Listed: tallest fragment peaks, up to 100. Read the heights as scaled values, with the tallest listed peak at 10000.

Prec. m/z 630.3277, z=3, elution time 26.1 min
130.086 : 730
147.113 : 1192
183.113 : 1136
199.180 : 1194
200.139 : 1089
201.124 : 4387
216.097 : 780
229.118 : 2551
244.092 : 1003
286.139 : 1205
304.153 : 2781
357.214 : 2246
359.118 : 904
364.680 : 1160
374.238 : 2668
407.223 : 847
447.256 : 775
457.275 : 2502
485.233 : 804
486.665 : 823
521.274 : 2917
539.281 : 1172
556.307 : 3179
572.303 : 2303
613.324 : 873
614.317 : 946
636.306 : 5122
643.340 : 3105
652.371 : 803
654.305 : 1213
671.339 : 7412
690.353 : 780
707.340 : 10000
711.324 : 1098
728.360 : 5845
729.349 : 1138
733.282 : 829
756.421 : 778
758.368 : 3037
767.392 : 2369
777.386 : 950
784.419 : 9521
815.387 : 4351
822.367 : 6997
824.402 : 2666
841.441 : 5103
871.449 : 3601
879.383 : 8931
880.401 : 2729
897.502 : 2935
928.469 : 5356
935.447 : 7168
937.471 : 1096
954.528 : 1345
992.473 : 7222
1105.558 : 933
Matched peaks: y1 +K = 147.113 | y3 +NI = 374.238 | y4 +M(+15.99) = 521.274 | y5 +D = 636.306 | y6 +A = 707.340 | y7 +D(+57.02) = 879.383 | y8 +L = 992.473 | y9 +L = 1105.558 | b2 +DL = 229.118 | b3 +K = 357.214 | b6 +AEN = 671.339 | b7 +L = 784.419 | b8 +L = 897.502 | b13^2+ = 758.368 | b14^2+ +N = 815.387 | y1-NH3 = 130.086 | y4-CH4SO = 457.275 | y5-CH4SO = 572.303 | y8-CH4SO = 928.469 | b5-H2O = 539.281 | b6-NH3 = 654.305 | b7-NH3 = 767.392 | a2 = 201.124 | a6 = 643.340 | a7 = 756.421 | internal-KA = 200.139 | internal-EN-CO = 216.097 | internal-EN = 244.092 | internal-LD(+57.02) = 286.139 | internal-D(+57.02)AD = 359.118
Top hit: DLKAENLLLD(+57.02)ADM(+15.99)NIK
ID confidence: 0.50
Not ruled out: DLKAE(+57.02)NLLLDADM(+15.99)NIK (confidence 0.10); DLK(+57.02)AENLLLDADM(+15.99)NIK (confidence 0.05); something else (confidence 0.35)
The fragments leave the site open.
Observed mass: 1887.961 Da

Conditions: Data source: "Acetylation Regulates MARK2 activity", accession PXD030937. The specimen is from Homo sapiens. Sample conditions: strain: 293A; material: immunopurified MARK2 gel band from transfected cells; genotype: MARK2-K82R (kinase inactive) overexpression. The peptides come from proteins digested with trypsin. Instrument = Q Exactive HF; fragmentation = HCD.